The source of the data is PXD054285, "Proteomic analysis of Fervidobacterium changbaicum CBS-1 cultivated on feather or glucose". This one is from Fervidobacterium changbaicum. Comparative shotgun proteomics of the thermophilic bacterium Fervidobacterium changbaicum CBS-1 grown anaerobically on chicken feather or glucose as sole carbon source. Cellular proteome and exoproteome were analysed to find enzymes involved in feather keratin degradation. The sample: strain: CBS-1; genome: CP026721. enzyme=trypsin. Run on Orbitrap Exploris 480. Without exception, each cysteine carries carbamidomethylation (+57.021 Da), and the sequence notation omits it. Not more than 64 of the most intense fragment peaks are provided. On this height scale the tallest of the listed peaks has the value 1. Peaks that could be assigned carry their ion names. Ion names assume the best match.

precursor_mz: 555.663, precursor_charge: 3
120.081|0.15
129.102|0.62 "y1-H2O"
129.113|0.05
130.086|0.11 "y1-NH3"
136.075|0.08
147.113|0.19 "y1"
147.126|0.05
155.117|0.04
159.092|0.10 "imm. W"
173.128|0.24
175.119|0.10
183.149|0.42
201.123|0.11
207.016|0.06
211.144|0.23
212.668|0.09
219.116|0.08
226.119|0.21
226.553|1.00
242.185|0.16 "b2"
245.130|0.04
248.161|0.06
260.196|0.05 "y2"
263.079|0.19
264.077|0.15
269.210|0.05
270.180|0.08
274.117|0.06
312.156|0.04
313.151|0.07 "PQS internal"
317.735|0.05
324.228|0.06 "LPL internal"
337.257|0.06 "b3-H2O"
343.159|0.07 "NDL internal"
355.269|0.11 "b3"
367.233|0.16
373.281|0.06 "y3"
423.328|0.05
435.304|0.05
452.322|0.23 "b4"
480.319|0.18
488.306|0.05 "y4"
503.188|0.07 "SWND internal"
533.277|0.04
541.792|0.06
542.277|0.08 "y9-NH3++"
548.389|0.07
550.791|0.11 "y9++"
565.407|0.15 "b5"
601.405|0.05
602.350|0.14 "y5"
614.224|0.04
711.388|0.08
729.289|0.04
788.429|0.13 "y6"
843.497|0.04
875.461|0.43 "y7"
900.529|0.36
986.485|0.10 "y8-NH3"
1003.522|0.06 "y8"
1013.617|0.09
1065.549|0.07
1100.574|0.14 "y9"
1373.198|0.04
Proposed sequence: LKLPLPQSWNDLLK
Conf.: near certain
Chemical formula: C79H129N19O20
Matched intensity: 40%
Cleavages seen: 12 of 13
Protein: ABC transporter substrate-binding protein (CBS1_08840, A0AAE5XCU7)
Precursor neutral mass: 1663.967 Da
Residues the ladder does not order: L1-K2